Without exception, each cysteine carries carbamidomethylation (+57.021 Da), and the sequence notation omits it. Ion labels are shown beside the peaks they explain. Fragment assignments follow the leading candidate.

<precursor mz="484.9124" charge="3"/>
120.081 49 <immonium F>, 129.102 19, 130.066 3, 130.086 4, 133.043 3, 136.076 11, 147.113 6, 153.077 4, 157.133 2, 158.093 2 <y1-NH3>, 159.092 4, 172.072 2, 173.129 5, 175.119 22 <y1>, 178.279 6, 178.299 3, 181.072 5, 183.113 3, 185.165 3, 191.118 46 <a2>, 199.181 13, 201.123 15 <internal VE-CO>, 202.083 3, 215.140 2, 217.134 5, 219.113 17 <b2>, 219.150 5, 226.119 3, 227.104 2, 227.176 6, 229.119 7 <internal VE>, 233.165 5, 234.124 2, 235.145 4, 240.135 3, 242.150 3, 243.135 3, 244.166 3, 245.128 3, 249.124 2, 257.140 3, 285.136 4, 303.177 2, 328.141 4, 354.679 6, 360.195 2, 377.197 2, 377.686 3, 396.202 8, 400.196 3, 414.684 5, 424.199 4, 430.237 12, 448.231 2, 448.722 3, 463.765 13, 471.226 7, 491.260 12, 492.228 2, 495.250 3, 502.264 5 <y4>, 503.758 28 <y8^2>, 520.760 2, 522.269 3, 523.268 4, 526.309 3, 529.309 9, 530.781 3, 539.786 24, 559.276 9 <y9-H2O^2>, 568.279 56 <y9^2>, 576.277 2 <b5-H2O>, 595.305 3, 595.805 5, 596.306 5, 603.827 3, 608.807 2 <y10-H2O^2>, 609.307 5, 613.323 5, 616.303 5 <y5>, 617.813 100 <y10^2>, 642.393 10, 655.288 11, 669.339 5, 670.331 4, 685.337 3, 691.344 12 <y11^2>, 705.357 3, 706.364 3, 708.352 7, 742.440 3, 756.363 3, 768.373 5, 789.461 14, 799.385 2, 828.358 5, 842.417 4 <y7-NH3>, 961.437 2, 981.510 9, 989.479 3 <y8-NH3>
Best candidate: AFVEFSRNPTER
Estimated confidence: 99%
Modified residues: none | Calculated mass: 1451.7157 Da | Mass error: -0.2 ppm | Cleavages seen: 7 of 11 | Measured neutral mass: 1451.715 Da | Order taken from the database: F5-R7, P9-E11

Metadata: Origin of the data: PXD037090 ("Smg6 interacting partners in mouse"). Sample species: Mus musculus. Conditions of this sample: material: chromatoid body from testis; genotype: control (Smg6 floxed, Ngn3-Cre negative); extract: DDX4 immunoprecipitation (chromatoid body isolation). The protease used was trypsin. Acquired on LTQ Orbitrap Elite with HCD.